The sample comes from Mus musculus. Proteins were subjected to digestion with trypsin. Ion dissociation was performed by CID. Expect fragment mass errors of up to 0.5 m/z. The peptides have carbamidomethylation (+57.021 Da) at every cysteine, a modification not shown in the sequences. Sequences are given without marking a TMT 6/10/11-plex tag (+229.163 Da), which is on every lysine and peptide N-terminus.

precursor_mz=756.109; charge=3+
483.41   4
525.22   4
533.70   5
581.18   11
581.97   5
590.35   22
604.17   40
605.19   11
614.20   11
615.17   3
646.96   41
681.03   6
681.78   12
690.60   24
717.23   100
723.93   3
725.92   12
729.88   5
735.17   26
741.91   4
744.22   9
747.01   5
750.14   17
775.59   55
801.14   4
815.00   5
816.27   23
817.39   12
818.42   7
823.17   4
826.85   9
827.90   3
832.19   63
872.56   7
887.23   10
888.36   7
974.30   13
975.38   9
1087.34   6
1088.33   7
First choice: VLGDIHTTLLSAVIPNAFR
Confidence: secure
Modifications: only the fixed ones; Elemental formula: C101[13C]4H173N26[15N]O28; Cleavages seen: 8 of 18; Protein: Ganglioside-induced differentiation-associated protein 1-like 1 (Gdap1l1, Q8VE33); Position in protein: 317-335; Protein's organism: Mus musculus; Measured neutral mass: 2265.305 Da
Annotated peaks:
533.70,b8++
581.18,b9-H2O++
590.35,b9++
604.17,y5
605.19,y5 M+1
614.20,b4
615.17,b4 M+1
646.96,b10++
681.78,b11-H2O++ or b11-NH3++
690.60,b11++
717.23,y6
725.92,b12++
750.14,parent-H2O+++
775.59,b13++
816.27,y7
817.39,y7 M+1
826.85,y15++
832.19,b14++
887.23,y8
888.36,y8 M+1
974.30,y9
975.38,y9 M+1
1087.34,y10